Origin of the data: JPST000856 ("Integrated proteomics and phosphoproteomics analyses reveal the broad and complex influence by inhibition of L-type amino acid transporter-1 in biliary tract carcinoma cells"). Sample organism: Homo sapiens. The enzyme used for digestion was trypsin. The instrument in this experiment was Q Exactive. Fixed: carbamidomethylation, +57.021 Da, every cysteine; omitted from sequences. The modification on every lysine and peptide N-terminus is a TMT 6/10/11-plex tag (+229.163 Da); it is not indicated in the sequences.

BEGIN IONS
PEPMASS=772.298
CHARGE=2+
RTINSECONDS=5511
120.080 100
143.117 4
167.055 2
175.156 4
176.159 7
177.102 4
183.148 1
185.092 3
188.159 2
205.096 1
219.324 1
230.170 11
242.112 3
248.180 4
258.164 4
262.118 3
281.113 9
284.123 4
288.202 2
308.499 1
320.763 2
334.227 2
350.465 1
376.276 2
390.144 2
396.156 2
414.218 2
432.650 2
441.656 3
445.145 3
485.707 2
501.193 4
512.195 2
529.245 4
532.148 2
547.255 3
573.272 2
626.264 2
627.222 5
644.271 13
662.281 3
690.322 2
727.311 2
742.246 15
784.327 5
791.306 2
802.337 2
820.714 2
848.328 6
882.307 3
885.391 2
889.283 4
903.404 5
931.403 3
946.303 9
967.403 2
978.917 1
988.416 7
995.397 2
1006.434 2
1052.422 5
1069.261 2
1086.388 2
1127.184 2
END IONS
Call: S[Phospho]DDDM[Oxidation]GFGLFD (99%)
Elemental formula: C60[13C]4H92N12[15N]O27PS
Monoisotopic mass: 1542.5788 Da
Explained intensity: 65%
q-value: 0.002
Neutral mass: 1542.581 Da
Peptide ends: one end was not made by the enzyme
Annotated peaks: {"120.08": "immonium F", "177.10": "GF-CO internal", "205.10": "GF internal", "230.17": "whole tag", "262.12": "GFG internal", "281.11": "y2", "414.22": "b2-H3PO4", "512.20": "b2", "529.25": "b3-H3PO4", "627.22": "b3", "644.27": "b4-H3PO4", "742.25": "b4", "784.33": "y7-H2O", "791.31": "b5-H3PO4", "802.34": "y7", "848.33": "b6-H3PO4", "882.31": "b6-CH4SO", "889.28": "b5", "946.30": "b6", "995.40": "b7-H3PO4", "1052.42": "b8-H3PO4"}